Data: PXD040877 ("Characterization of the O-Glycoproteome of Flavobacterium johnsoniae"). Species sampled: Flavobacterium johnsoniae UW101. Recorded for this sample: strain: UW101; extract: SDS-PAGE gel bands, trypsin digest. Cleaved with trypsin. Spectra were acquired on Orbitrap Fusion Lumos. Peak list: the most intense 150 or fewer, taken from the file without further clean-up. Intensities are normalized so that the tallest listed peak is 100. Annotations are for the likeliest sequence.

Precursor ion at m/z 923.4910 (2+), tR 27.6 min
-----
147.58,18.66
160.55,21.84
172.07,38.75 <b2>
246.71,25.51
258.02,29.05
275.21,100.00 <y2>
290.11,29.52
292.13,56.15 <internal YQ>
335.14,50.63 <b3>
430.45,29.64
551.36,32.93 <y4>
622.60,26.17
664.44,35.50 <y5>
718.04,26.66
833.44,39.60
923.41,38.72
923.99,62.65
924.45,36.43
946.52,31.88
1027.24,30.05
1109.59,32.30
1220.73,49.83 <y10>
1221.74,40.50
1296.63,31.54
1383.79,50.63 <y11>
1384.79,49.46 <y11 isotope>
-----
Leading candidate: GNYQYGEKELLYIKK (0.99)
Modified residues: none
Molecular formula: C86H132N20O25
Mass error: +0.1 ppm
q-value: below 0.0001
Source protein: Uncharacterized protein (Fjoh_0601, A5FMD1)
Residues: 694-708
Taxon: Flavobacterium johnsoniae
Order not fixed by the main ion series: G1-N2, G6-L10, Y12-I13